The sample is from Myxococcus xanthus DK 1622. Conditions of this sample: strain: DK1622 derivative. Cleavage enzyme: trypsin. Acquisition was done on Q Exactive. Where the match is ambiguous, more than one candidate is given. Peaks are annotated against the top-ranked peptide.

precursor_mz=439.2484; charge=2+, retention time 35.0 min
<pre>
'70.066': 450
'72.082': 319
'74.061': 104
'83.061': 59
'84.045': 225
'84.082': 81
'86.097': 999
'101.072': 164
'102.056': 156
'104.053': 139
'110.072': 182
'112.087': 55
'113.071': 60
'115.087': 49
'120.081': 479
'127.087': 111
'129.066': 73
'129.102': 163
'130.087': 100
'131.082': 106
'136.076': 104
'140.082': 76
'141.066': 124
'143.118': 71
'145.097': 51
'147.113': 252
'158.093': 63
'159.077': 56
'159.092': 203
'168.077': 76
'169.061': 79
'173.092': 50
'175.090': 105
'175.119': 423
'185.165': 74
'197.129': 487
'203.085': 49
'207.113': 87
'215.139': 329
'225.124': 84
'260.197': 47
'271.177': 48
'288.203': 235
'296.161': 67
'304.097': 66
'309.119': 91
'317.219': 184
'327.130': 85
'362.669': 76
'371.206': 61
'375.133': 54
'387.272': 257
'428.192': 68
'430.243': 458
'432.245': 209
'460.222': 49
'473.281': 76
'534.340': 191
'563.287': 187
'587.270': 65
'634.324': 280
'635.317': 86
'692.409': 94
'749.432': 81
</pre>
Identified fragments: 175.119 -> y1 +R; 288.203 -> y2 +L; 387.272 -> y3 +V; 534.340 -> y4 +F; 692.409 -> y6 +GT; 749.432 -> y7 +G; 271.177 -> y2-NH3; 168.077 -> b2-H2O; 169.061 -> b2-NH3; 327.130 -> b4-NH3; 101.072 -> a1; 158.093 -> a2; 430.243 -> p-H2O 2+; 131.082 -> internal-GT-CO; 141.066 -> internal-GT-H2O; 159.077 -> internal-GT; 72.082 -> V immonium; 74.061 -> T immonium; 84.045 -> Q-NH3 immonium; 86.097 -> L/I immonium; 112.087 -> R-NH3 immonium; 120.081 -> F immonium
Best match: QGGTFVLR
Match confidence: 99%
Not ruled out: none found
Modifications: none; Molecular formula: C39H64N12O11; Cleavages seen: 6 of 7; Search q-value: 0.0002; Protein match: Glutamate--tRNA ligase (gltX, Q1D8Y1); Position in protein: 35-42; Observed mass: 876.482 Da; Order not fixed by the main ion series: G3-T4
Likely co-fragmented peptide: ELAMDGIK (2+, m/z 438.73): 147.113 -> y1; 260.197 -> y2; 317.219 -> y3; 432.245 -> y4; 563.287 -> y5; 634.324 -> y6